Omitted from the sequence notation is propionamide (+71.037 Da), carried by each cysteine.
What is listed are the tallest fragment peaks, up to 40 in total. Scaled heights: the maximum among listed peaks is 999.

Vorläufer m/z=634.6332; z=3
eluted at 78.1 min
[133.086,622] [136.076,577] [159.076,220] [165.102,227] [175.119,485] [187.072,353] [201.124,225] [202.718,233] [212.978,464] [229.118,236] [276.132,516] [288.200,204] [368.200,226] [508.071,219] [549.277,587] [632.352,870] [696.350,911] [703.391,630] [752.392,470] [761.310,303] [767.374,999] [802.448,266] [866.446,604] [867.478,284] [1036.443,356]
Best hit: GEAEM[Oxidation]NIFQVAFNM[Oxidation]IR
Match confidence: very high
PTMs: oxidation on M5 and oxidation on M14; Formula: C82H128N22O26S2; Theoretical neutral mass: 1900.8812 Da; Precursor error: -1.8 ppm; Explained intensity: 60%; Bonds covered: 8 of 15; Observed mass: 1900.878 Da
Identified fragments: a2 (159.076); y1 (175.119); b2 (187.072); FQ internal (276.132); y2 (288.200); y4 (549.277); y5-64 (632.352); y5 (696.350); b7 (761.310); y6 (767.374); y7-64 (802.448); y7 (866.446); b9 (1036.443)

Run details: The sample was prepared from Bos taurus. Sample conditions: strain: German Holstein; material: kidney cortex and medulla; medium: total mixed ration, 15% crude protein. Cleavage enzyme: trypsin. Acquisition instrument: Q Exactive HF.